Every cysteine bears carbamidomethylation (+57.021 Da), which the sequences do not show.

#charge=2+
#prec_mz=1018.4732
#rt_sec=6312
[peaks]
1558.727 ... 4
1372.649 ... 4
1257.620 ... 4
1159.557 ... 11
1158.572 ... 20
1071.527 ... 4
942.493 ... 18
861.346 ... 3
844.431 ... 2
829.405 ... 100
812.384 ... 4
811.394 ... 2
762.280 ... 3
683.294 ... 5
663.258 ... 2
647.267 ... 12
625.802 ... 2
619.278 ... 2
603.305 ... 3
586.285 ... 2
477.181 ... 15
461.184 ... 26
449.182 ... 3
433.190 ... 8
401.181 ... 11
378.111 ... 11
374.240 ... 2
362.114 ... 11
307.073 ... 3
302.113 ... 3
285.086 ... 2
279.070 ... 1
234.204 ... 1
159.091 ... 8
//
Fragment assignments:
374.240: y3
603.305: y5
829.405: y7
942.493: y8
1071.527: y9
1158.572: y10
1257.620: y11
1372.649: y12
1558.727: y13
586.285: y5-NH3
811.394: y7-H2O
812.384: y7-NH3
302.113: int WD
401.181: int VWD
683.294: int PENDNL
159.091: imm W
Proposed sequence: CFAVWDVSEIPENDNLK
Match confidence: 0.99
Molecular formula: C90H134N22O30S
Monoisotopic mass: 2034.9357 Da
Explained intensity: 62%
Bond coverage: 9 of 16
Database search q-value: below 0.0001
Protein: Pyrroloquinoline quinone-dependent pyranose dehydrogenase beta-propeller domain-containing protein (SMACR_09305, A0A8S8ZWW0)
Species: Sordaria macrospora
Measured neutral mass: 2034.932 Da

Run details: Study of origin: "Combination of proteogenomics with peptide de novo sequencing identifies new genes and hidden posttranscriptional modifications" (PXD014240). Sample species: Sordaria macrospora. Recorded for this sample: strain: R19027 (wild type); genotype: wild type; genome: PRJNA391581; material: mycelium; time: 7 days; medium: BMM liquid medium; method: trypsin digestion, pH 8. Protease used: trypsin.